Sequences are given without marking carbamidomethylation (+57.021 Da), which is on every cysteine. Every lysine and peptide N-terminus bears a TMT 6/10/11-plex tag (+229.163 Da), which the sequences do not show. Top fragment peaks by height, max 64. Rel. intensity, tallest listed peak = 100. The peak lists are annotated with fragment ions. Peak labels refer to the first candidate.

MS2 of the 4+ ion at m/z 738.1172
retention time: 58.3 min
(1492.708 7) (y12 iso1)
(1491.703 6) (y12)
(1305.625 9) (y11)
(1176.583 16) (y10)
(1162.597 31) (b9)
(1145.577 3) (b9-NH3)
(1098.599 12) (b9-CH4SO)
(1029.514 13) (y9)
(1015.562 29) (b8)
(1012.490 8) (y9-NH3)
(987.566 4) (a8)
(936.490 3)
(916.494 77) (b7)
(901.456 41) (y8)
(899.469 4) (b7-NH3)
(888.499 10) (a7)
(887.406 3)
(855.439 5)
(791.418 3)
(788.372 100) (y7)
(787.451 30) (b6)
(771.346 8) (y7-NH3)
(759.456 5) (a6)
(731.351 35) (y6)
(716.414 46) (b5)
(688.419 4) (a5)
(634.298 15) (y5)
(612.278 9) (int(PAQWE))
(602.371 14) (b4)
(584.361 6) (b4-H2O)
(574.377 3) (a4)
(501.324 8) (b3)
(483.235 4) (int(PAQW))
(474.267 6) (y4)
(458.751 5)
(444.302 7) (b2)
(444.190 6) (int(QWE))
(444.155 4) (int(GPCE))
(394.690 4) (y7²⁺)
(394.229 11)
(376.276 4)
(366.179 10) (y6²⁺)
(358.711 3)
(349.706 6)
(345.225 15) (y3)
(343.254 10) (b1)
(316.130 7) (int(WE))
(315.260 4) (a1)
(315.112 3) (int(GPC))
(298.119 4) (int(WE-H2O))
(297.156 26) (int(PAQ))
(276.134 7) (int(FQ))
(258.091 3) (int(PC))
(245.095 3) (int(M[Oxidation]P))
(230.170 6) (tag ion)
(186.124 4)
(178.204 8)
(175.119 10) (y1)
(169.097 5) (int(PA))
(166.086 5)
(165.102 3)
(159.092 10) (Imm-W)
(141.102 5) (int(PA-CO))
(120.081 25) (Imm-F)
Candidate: ITGTNAEVM[Oxidation]PAQWEFQIGPCEGIR
Confidence in the match: confident, 99%
Mods: oxidation on M9; Formula: C126[13C]4H202N33[15N]O40S2; Calculated monoisotopic mass: 2948.4364 Da; Intensity explained: 92%; Cleavages seen: 20 of 23; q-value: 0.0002; Protein's organism: Mus musculus

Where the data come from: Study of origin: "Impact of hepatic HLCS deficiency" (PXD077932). The sample was prepared from Mus musculus. Sample details: run type: fraction series; material: liver; genotype: Hlcs floxed; time: 24 h fasted; tmt mix: eGFP-injected control and iCre-injected Hlcs liver knockout; fraction: 2. Digestion: trypsin. Mass spectrometer Orbitrap Fusion Lumos, fragmentation HCD.